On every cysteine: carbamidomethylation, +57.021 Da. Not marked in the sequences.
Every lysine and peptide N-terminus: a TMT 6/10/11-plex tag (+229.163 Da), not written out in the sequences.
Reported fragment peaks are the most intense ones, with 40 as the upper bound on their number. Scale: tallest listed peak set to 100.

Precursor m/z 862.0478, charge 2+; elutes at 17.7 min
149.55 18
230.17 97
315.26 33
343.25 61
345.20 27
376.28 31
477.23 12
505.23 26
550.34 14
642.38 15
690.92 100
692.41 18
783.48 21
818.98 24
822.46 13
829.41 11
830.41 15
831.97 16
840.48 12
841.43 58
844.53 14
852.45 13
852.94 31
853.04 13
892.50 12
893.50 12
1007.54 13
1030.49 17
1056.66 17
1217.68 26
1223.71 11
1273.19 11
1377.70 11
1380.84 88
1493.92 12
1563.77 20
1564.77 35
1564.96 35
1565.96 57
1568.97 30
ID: LPNLGKHEK (prob. 98%)
Formula: C70[13C]12H138N17[15N]3O19
Monoisotopic mass: 1722.0761 Da
Backbone bonds with an ion: 4 of 8
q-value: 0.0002
Protein match: Creatine kinase B-type (CKB, P12277)
Residues: 299-307
Protein's organism: Homo sapiens
Order taken from the database: P2-L4, G5-K6, H7-E8
Fragment ions:
149.55 18 ?
230.17 97 whole tag
315.26 33 a1
343.25 61 b1
345.20 27 ?
376.28 31 y1
477.23 12 ?
505.23 26 ?
550.34 14 ?
642.38 15 y3
690.92 100 y8^2+
692.41 18 ?
783.48 21 ?
818.98 24 ?
822.46 13 ?
829.41 11 ?
830.41 15 ?
831.97 16 ?
840.48 12 ?
841.43 58 ?
844.53 14 ?
852.45 13 ?
852.94 31 ?
853.04 13 precursor-18^2+
892.50 12 ?
893.50 12 ?
1007.54 13 ?
1030.49 17 ?
1056.66 17 y5
1217.68 26 ?
1223.71 11 ?
1273.19 11 ?
1377.70 11 ?
1380.84 88 y8
1493.92 12 ?
1563.77 20 ?
1564.77 35 ?
1564.96 35 ?
1565.96 57 ?
1568.97 30 ?
Looks chimeric with: DCPLNAEAASSK/2 at m/z 860.95, with 505.23 is b2, 550.34 is y3, 692.41 is y5, 829.41 is b5, 892.50 is y7

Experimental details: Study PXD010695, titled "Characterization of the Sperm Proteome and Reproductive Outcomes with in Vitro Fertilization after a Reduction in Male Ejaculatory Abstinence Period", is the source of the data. Sample source (organism): Homo sapiens. Recorded for this sample: material: sperm from semen; clinical group: normal. The peptides result from digestion with trypsin. Instrument and fragmentation method: Orbitrap Fusion, HCD.